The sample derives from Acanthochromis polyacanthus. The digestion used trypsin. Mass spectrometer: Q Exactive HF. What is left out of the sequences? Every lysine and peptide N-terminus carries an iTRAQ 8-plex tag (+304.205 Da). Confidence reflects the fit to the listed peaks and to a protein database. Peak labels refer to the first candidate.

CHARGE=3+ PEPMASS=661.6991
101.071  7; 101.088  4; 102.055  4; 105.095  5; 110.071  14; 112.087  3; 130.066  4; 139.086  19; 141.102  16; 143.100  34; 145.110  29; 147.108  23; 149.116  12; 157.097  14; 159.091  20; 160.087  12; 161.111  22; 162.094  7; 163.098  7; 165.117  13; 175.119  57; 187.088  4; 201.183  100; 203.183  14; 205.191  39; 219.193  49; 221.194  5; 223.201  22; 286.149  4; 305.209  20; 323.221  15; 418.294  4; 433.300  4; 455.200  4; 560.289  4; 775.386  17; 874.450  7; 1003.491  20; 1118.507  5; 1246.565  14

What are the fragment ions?
175.12 = y1 +R, 560.29 = y4 +AWQ, 775.39 = y6 +NT, 874.45 = y7 +V, 1003.49 = y8 +E, 1118.51 = y9 +D, 1246.57 = y10 +Q, 286.15 = y2-NH3, 101.07 = immonium Q, 102.06 = immonium E, 112.09 = immonium R-NH3, 159.09 = immonium W, 305.21 = cleaved tag

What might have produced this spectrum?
{"KQDEVNTAWQR": "99%"}

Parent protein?
Spectrin alpha chain, non-erythrocytic 1 (A0A3Q1EVZ1), residues 229 to 239.

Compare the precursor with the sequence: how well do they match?
The calculated value is m/z 661.7004, and the resulting error is -2.0 ppm.